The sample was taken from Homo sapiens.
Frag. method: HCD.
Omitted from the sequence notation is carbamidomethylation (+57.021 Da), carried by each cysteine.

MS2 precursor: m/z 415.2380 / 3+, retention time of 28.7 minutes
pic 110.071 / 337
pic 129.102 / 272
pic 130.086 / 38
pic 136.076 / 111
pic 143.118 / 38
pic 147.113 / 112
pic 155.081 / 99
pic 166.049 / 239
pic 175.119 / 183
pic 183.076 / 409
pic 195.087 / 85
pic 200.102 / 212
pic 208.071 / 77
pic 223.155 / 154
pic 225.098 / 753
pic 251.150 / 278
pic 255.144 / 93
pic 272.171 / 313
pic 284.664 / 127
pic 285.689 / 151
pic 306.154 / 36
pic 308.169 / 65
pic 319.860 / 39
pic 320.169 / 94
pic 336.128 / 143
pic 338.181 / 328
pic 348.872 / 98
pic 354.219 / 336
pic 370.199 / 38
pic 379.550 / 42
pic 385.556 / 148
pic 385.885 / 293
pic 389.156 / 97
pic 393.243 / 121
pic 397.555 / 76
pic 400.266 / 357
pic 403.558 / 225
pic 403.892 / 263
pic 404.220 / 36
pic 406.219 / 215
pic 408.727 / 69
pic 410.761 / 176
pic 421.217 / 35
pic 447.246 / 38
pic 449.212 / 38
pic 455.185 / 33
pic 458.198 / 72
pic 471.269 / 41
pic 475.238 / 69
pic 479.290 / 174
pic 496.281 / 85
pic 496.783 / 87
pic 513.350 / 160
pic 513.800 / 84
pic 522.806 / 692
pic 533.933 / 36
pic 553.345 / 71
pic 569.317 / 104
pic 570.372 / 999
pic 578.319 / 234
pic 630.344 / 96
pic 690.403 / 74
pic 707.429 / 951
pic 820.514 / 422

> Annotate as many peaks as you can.
ion	m/z
y5	570.372
y6	707.429
internal SH	225.098
y9++	522.806
y7	820.514
b2-NH3	183.076
y3	400.266
imm H	110.071
y6++	354.219
internal SHL	338.181
y2	272.171
internal HL	251.150
y10-NH3++	578.319
b2	200.102
y1	175.119
y7++	410.761
y8++	479.290
y4	513.350
internal HL-CO	223.155
y5++	285.689
y9+++	348.872
internal SHL-H2O	320.169
y2-NH3	255.144
internal HG	195.087
y9-H2O++	513.800
y6-NH3	690.403
y5-NH3	553.345
internal SHLH	475.238
internal LHG	308.169
y8+++	319.860

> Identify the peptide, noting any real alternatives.
AQSHLHGIKPR
How sure: almost certain